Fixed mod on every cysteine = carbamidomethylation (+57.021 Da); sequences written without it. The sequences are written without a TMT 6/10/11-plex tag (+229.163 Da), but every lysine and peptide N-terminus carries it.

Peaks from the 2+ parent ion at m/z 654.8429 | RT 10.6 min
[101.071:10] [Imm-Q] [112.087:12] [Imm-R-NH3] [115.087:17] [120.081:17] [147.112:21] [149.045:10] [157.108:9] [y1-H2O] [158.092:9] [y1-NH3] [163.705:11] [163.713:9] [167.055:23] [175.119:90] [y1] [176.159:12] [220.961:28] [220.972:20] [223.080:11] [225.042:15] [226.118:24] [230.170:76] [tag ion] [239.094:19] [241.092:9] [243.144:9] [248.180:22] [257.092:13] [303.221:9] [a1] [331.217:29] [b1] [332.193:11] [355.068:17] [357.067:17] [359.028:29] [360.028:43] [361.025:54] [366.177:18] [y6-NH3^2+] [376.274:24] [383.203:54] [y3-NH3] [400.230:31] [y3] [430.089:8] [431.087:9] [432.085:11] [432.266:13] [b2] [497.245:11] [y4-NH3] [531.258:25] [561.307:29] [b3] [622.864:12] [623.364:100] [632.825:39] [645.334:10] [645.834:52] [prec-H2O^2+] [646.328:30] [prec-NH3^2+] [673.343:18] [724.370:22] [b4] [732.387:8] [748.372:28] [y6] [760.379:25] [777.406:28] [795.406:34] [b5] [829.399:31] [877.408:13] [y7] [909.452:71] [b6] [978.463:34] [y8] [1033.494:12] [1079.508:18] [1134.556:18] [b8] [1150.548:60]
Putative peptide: TTEYANPQR (very strong)
Modified residues: only the fixed ones; Mass error: +3.0 ppm; Backbone bonds with an ion: 7 of 8; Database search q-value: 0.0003; Organism: Oceanidesulfovibrio marinus; Measured neutral mass: 1307.671 Da

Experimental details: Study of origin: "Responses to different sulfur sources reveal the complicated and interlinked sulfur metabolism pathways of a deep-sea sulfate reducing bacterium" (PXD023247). The sample was taken from Oceanidesulfovibrio marinus. Sample details: run type: fraction series; strain: CS1; material: cells. Proteolysis was carried out with trypsin. The peptide ions were fragmented by HCD; the mass spectrometer was Q Exactive Plus.